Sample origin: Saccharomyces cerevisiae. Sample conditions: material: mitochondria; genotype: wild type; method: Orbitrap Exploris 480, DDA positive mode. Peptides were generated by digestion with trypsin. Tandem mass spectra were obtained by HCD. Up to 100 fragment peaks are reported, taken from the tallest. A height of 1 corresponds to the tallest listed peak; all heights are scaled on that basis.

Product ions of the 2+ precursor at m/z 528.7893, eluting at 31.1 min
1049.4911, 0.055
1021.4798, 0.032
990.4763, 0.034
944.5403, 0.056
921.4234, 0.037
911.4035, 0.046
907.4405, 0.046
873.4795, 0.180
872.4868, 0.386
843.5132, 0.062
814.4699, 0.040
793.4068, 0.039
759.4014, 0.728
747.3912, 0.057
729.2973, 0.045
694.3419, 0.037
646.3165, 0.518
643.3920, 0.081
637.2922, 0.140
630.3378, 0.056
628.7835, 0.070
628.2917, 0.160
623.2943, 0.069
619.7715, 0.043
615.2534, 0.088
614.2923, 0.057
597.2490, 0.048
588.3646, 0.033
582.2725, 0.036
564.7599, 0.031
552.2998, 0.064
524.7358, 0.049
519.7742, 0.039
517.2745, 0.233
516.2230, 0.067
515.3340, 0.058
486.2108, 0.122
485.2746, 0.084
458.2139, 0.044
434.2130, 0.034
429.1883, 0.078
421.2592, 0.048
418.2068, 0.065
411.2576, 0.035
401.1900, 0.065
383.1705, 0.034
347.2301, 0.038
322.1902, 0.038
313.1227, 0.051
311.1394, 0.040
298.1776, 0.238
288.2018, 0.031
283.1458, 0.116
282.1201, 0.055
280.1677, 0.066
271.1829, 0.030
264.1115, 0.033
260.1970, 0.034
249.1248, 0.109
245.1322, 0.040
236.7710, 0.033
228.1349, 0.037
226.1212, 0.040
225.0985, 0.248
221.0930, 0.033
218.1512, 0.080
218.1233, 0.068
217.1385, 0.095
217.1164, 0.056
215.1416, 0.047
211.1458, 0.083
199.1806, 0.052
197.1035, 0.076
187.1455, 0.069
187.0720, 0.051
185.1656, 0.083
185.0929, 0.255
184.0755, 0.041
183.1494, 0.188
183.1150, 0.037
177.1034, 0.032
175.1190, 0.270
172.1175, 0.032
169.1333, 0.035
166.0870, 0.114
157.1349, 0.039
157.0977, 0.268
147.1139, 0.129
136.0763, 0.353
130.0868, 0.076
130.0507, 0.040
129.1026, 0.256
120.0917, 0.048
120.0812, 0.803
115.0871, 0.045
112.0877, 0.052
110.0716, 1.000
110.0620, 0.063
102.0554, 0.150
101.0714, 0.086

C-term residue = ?
R (arginine).

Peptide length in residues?
Number of residues: 9.

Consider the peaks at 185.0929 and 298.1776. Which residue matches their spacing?
Observed 113.0847, residue mass 113.0841, matched to leucine or isoleucine (L/I).

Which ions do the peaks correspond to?
175.12  y1
418.21  y3
517.27  y4
646.32  y5
759.40  y6
872.49  y7
485.27  y8^2
185.09  b2
298.18  b3
411.26  b4
280.17  b3-H2O
157.10  a2
101.07  Imm-Q
102.06  Imm-E
112.09  Imm-R-NH3

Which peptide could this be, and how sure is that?
SPLLEVQDR (0.99)

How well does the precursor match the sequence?
The m/z should be 528.7878 in theory, so the error is +2.8 ppm.